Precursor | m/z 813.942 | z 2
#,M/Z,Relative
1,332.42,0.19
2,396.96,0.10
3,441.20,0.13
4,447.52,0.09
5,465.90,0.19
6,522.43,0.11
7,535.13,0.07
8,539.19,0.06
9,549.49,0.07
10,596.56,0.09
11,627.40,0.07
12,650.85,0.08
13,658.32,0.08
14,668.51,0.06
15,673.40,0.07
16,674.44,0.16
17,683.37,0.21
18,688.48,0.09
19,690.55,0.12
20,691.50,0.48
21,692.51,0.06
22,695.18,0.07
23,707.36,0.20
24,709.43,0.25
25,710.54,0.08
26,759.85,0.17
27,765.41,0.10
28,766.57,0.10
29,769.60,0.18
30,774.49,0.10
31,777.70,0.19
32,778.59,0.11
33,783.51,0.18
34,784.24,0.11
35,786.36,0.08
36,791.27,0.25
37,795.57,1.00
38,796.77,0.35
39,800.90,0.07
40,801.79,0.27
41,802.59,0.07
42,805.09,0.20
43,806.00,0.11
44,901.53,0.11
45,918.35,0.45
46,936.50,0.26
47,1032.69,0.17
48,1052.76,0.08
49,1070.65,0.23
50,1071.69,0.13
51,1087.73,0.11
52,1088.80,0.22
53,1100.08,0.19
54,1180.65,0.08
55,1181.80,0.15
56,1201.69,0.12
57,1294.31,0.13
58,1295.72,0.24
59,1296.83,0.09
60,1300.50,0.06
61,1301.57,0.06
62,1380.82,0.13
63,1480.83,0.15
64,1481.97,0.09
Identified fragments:
- 691.50: y6 or b7-H2O
- 918.35: y8
- 936.50: b9
- 709.43: b7
- 1295.72: b12
- 1070.65: y10-H2O
- 1088.80: y10
- 805.09: p-H2O(2+)
- 707.36: y13(2+)
- 332.42: y3
- 1480.83: b14
- 1071.69: y10-H2O 13C
- 1201.69: y11
- 522.43: b5-NH3
- 901.53: y8-NH3
- 596.56: b6
- 1296.83: b12 13C
- 1481.97: b14 13C
- 710.54: b7 13C
- 1180.65: b11
- 650.85: y12(2+)
- 673.40: y6-H2O
- 1300.50: y12
- 1301.57: y12 13C
- 539.19: b5
Sequence: NVIVLGLVQDEN[+0.9840]GQK
Chance of being right: 95%
Alternatives: n/a
Modified residues: deamidation on N12
Elemental formula: C70H119N19O25
Bond coverage: 10 of 14
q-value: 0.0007
Protein match: Isoleucine--tRNA ligase (ileS, A0A1M6B3W7)
Residues: 607-621
Protein's organism: Butyrivibrio fibrisolvens
Observed mass: 1625.869 Da

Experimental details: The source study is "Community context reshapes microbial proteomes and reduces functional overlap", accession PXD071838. Proteolysis was carried out with trypsin. Which fragmentation method? CID. The fragment scans are low resolution (about ±0.5 m/z).